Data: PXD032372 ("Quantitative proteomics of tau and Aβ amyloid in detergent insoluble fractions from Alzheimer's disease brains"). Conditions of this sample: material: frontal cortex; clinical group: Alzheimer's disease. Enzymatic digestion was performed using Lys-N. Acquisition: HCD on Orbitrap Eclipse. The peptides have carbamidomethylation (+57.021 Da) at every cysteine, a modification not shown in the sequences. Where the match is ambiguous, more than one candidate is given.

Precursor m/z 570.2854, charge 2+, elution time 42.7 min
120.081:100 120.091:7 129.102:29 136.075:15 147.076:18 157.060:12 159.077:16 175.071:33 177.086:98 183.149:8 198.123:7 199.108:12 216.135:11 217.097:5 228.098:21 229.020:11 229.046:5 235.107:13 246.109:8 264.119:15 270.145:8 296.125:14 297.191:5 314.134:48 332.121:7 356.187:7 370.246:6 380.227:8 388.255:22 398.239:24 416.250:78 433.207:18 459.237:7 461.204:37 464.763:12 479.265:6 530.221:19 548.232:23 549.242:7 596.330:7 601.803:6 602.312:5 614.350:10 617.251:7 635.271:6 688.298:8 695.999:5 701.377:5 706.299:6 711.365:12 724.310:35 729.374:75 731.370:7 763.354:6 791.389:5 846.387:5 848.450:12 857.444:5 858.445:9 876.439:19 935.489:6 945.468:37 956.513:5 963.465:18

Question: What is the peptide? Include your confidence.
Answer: KSTVPTDFSSA
ID confidence: high
Alternative assignments: none in contention

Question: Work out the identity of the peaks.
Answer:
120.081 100 immonium F
120.091 7 ?
129.102 29 ?
136.075 15 ?
147.076 18 int(SS-CO)
157.060 12 int(SS-H2O)
159.077 16 y2-H2O
175.071 33 int(SS)
177.086 98 y2
183.149 8 ?
198.123 7 b2-H2O
199.108 12 b2-NH3
216.135 11 b2
217.097 5 int(FS-H2O)
228.098 21 ?
229.020 11 ?
229.046 5 ?
235.107 13 int(FS)
246.109 8 y3-H2O
264.119 15 y3
270.145 8 ?
296.125 14 int(PTD-H2O)
297.191 5 ?
314.134 48 int(PTD)
332.121 7 ?
356.187 7 b7-H2O^2
370.246 6 ?
380.227 8 ?
388.255 22 a4
398.239 24 b4-H2O
416.250 78 b4
433.207 18 ?
459.237 7 ?
461.204 37 int(PTDF)
464.763 12 ?
479.265 6 ?
530.221 19 ?
548.232 23 int(PTDFS)
549.242 7 ?
596.330 7 b6-H2O
601.803 6 ?
602.312 5 ?
614.350 10 b6
617.251 7 ?
635.271 6 ?
688.298 8 ?
695.999 5 ?
701.377 5 a7
706.299 6 y7-H2O
711.365 12 b7-H2O
724.310 35 y7
729.374 75 b7
731.370 7 ?
763.354 6 ?
791.389 5 ?
846.387 5 ?
848.450 12 a8
857.444 5 ?
858.445 9 b8-H2O
876.439 19 b8
935.489 6 ?
945.468 37 b9-H2O
956.513 5 ?
963.465 18 b9

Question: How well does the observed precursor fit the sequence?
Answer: The calculated m/z equals 570.2826; accordingly, the error equals +4.9 ppm.

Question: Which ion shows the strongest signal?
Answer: The ion observed at m/z 120.081 is immonium F. It represents the immonium ion of phenylalanine.